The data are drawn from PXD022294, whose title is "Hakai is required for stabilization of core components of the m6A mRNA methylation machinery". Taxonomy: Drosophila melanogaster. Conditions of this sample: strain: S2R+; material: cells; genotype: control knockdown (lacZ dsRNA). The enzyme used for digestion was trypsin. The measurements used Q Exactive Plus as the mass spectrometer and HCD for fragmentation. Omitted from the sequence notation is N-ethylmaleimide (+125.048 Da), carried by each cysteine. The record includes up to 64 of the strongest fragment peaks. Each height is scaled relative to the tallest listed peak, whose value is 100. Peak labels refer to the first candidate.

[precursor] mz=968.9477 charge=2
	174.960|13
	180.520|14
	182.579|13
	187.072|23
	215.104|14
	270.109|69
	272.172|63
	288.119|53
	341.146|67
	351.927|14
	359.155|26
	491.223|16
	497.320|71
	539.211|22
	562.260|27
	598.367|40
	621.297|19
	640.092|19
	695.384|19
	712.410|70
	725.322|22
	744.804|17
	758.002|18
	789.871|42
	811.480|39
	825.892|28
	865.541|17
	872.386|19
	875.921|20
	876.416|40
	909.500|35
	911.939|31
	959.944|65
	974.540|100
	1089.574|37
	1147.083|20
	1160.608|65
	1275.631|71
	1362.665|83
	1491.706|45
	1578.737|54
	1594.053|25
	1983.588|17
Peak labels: 187.072 -> b_2, 270.109 -> b_3-H2O, 272.172 -> y_2, 288.119 -> b_3, 341.146 -> b_4-H2O, 359.155 -> b_4, 497.320 -> y_4, 598.367 -> y_5, 695.384 -> y_6-NH3, 712.410 -> y_6, 789.871 -> y_14 2+, 811.480 -> y_7, 875.921 -> y_16 2+, 876.416 -> y_16 2+ 13C, 959.944 -> prec-H2O 2+, 974.540 -> y_8, 1089.574 -> y_9, 1160.608 -> y_10, 1275.631 -> y_11, 1362.665 -> y_12, 1491.706 -> y_13, 1578.737 -> y_14
Shortlist:
1) DATASESDADYVNTPKPR, probability 99%
Modifications: none; Formula: C80H125N23O33; Calculated mass: 1935.8810 Da; Matched intensity: 74%; Cleavages seen: 14 of 17; Observed mass: 1935.881 Da; Order not shown by the fragments: D1-A2, P15-K16, P17-R18